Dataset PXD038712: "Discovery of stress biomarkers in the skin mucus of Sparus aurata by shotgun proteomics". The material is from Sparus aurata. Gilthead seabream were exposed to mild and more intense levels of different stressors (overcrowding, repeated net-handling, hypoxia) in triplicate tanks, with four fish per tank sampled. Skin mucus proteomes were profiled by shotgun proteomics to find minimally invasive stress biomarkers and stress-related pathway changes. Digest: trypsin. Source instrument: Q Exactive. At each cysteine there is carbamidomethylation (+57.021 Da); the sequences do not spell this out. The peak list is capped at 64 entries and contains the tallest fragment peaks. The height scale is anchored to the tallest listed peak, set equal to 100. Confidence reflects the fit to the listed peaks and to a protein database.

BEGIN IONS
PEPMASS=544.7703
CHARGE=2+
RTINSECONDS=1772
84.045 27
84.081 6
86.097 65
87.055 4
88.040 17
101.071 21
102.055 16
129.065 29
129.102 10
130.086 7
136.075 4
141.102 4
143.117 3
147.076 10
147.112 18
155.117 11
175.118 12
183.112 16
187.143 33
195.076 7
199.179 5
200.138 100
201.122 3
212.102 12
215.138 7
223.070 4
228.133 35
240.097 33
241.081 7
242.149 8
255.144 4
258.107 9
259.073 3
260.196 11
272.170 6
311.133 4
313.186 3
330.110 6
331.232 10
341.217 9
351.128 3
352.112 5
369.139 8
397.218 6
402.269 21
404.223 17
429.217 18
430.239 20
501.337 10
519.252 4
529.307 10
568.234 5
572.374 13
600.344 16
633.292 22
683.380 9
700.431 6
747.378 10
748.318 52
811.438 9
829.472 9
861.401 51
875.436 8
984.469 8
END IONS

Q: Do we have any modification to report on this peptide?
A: No modification to report.

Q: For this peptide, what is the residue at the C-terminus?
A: The residue is arginine (R).

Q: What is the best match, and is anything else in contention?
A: NLIDNDTQR
Reliability: very high, 99%

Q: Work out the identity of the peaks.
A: 175.118 (y1) | 404.223 (y3) | 519.252 (y4) | 633.292 (y5) | 748.318 (y6) | 861.401 (y7) | 228.133 (b2) | 341.217 (b3) | 87.055 (a1) | 200.138 (a2) | 84.045 (imm. Q-NH3) | 86.097 (imm. L/I) | 88.040 (imm. D) | 101.071 (imm. Q)
Another precursor seems to contribute: EQEQAVAALK, 2+, precursor 543.79. Ions: 147.112 (y1) | 258.107 (b2) | 260.196 (y2) | 331.232 (y3) | 402.269 (y4) | 501.337 (y5) | 572.374 (y6) | 700.431 (y7) | 829.472 (y8)